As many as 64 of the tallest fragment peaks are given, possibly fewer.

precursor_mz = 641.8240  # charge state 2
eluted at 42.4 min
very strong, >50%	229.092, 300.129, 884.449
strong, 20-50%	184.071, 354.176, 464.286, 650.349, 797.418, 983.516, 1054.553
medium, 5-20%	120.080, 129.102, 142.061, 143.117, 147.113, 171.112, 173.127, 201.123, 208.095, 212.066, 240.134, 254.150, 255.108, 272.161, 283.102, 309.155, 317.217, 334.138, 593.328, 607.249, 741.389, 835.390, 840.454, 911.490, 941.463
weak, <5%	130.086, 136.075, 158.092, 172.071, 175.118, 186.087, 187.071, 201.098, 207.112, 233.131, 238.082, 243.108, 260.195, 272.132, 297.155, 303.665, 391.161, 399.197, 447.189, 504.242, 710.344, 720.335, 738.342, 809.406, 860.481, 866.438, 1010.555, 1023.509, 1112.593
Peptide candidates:
- [Carbamidomethyl]-GNAVSFGEFGLK, probability 60%
Peak labels: y1 +K = 147.11 | y2 +L = 260.20 | y3 +G = 317.22 | y4 +F = 464.29 | y5 +E = 593.33 | y6 +G = 650.35 | y7 +F = 797.42 | y8 +S = 884.45 | y9 +V = 983.52 | y10 +A = 1054.55 | b2 +[Carbamidomethyl]-GN = 229.09 | b3 +A = 300.13 | b4 +V = 399.20 | y1-H2O = 129.10 | y1-NH3 = 130.09 | y8-H2O = 866.44 | b2-NH3 = 212.07 | b3-NH3 = 283.10 | a2 = 201.10 | a3 = 272.13 | AV-CO internal = 143.12 | NA-CO internal = 158.09 | AV internal = 171.11 | NA internal = 186.09 | GE internal = 187.07 | FGE internal = 334.14 | GEFG internal = 391.16 | imm. F = 120.08

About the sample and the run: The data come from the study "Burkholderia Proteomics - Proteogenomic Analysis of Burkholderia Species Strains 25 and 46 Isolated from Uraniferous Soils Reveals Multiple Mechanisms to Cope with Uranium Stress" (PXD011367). Taxonomy: Burkholderia sp. H5.7(2011). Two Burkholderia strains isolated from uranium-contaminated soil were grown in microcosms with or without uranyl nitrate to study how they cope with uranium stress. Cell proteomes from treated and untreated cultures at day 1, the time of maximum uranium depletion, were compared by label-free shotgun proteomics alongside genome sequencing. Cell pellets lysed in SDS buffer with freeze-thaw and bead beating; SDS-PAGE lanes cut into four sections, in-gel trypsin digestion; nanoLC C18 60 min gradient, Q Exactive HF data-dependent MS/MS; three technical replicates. The sample: strain: SRS-46; genome: SAMN08567954; material: cells; treatment: uranyl nitrate; dose: 1000 µM uranium; time: 1 day; medium: 4 M medium with 0.04% yeast extract. Digestion protease: trypsin.